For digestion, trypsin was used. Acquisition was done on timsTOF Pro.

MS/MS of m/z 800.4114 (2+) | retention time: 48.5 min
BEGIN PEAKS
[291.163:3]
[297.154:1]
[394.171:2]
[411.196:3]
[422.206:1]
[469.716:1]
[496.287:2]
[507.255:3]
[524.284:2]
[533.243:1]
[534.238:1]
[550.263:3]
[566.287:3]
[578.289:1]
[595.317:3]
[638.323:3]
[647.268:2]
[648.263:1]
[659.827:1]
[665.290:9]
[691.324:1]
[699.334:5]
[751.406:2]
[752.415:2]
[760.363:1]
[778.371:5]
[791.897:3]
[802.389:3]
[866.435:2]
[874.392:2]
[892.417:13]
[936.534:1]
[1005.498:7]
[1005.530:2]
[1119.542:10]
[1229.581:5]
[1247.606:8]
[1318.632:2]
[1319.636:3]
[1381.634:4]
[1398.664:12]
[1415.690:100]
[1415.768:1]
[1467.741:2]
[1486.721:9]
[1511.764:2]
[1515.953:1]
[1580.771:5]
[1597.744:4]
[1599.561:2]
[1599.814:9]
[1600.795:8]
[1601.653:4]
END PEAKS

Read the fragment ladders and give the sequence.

With m/z 800.4114 and charge 2+, the precursor has a neutral mass of 1598.808 Da.

y series (read from the C-terminus; start 19.018, water plus a proton):
y? 291.163: +272.145 = an unassigned stretch
y? 422.206: +131.043 = M
y? 550.263: +128.057 = Q
y? 665.290: +115.027 = D
y? 778.371: +113.081 = L/I
y? 892.417: +114.046 = N
y? 1005.498: +113.081 = L/I
y? 1119.542: +114.044 = N
y? 1247.606: +128.064 = Q
y? 1318.632: +71.026 = A
y? 1415.690: +97.058 = P
y? 1486.721: +71.031 = A
MH+ exceeds the last y ion by 113.09, corresponding to L/I

That gives LAPAQNLNLDQM[272.145 Da]; these steps do not settle the rest. Read L as L or I.

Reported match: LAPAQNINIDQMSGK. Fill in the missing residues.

272.145: SGK, 272.148 by calculation
The peptide's calculated mass is 1598.809 Da.

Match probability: 0.99
Assignments: 291.16 (y3), 297.15 (PAQ internal), 411.20 (PAQN internal), 422.21 (y4), 524.28 (PAQNI internal), 550.26 (y5), 578.29 (b6-17), 595.32 (b6), 638.32 (PAQNIN internal), 648.26 (y6-17), 659.83 (y12^2), 665.29 (y6), 760.36 (y7-18), 778.37 (y7), 791.90 (p-17^2), 892.42 (y8), 1005.50 (y9), 1119.54 (y10), 1229.58 (y11-18), 1247.61 (y11), 1318.63 (y12), 1319.64 (y12 M+1), 1398.66 (y13-17), 1415.69 (y13), 1486.72 (y14), 1599.81 (p)